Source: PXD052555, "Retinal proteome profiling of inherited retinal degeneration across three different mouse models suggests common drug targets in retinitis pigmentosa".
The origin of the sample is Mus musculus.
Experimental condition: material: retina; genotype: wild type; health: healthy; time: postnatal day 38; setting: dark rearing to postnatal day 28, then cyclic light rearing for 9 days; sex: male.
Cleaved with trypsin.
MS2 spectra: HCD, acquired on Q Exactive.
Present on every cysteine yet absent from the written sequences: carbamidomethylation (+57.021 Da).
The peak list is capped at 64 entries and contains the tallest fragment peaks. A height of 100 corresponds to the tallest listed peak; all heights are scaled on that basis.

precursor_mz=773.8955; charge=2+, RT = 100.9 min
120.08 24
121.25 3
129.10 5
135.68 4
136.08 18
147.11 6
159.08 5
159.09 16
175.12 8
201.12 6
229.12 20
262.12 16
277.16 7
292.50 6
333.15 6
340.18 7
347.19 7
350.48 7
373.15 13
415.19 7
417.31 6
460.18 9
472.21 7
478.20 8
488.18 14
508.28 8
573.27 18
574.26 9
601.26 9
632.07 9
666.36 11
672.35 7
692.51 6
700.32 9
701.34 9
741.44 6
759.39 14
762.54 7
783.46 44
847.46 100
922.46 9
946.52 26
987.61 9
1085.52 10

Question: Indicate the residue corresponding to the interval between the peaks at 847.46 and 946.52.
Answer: That is a gap of 99.06, so it matches valine (V) (residue mass 99.07).

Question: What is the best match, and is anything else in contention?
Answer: {"LDEGWVPLETM[Oxidation]IK": 0.99}

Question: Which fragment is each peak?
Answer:
ion	m/z
y1	147.11
y4	508.28
y7	847.46
y8	946.52
b2	229.12
b4	415.19
b5	601.26
b6	700.32
y1-H2O	129.10
y7-CH4SO	783.46
a2	201.12
a5	573.27
PLE internal	340.18
EGW internal	373.15
DEGW internal	488.18
imm(W)	159.09

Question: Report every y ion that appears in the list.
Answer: y1, y4, y7 and y8.